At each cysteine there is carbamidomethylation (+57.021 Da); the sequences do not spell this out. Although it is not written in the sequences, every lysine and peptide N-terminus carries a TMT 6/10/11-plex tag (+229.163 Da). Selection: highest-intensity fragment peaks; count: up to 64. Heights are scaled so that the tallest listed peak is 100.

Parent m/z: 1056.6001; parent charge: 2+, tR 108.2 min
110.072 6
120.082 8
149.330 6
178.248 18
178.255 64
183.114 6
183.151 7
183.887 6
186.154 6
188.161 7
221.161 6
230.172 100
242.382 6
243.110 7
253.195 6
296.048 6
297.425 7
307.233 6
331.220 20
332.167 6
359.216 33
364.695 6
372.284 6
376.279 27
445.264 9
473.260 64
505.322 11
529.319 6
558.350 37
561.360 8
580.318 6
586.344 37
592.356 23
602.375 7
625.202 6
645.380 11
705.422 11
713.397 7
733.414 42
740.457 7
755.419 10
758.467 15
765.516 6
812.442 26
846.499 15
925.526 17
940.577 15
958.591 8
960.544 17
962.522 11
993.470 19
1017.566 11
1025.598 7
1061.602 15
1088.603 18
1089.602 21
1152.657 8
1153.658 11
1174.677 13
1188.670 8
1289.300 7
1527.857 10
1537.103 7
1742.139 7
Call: ENIFLNGAVLGYSEK
Reliability: almost certain
PTMs: only the fixed ones
Formula: C91[13C]8H156N20[15N]2O28
Monoisotopic mass: 2111.1669 Da
Backbone bonds with an ion: 14 of 14
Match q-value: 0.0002
Source protein: ABC transporter related (Dhaf_4465, B8FVR6)
Protein's organism: Desulfitobacterium hafniense
Stretches of unproven order: none
Identified fragments:
110.072 6 none
120.082 8 F immonium
149.330 6 none
178.248 18 none
178.255 64 none
183.114 6 none
183.151 7 none
183.887 6 none
186.154 6 none
188.161 7 none
221.161 6 none
230.172 100 intact tag
242.382 6 none
243.110 7 internal-NGA
253.195 6 none
296.048 6 none
297.425 7 none
307.233 6 none
331.220 20 a1
332.167 6 none
359.216 33 b1
364.695 6 none
372.284 6 none
376.279 27 y1
445.264 9 a2
473.260 64 b2
505.322 11 y2
529.319 6 none
558.350 37 a3
561.360 8 none
580.318 6 none
586.344 37 b3
592.356 23 y3
602.375 7 none
625.202 6 none
645.380 11 none
705.422 11 a4
713.397 7 none
733.414 42 b4
740.457 7 none
755.419 10 y4
758.467 15 none
765.516 6 none
812.442 26 y5
846.499 15 b5
925.526 17 y6
940.577 15 none
958.591 8 none
960.544 17 b6
962.522 11 none
993.470 19 none
1017.566 11 b7
1025.598 7 none
1061.602 15 none
1088.603 18 b8
1089.602 21 b8 13C
1152.657 8 y9
1153.658 11 y9 13C
1174.677 13 none
1188.670 8 none
1289.300 7 none
1527.857 10 none
1537.103 7 none
1742.139 7 none

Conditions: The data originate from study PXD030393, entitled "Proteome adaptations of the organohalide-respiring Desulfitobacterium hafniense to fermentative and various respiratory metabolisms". Organism(s): Desulfitobacterium hafniense DCB-2. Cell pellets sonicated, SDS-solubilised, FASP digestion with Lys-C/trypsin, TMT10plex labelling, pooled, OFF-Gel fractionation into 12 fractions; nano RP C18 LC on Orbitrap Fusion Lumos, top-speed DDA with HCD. Sample conditions: strain: DCB-2; material: cells; extract: OFF-Gel peptide fraction; fraction: 02. Peptides were generated by digestion with trypsin. MS instrument: Orbitrap Fusion Lumos | fragmentation: HCD.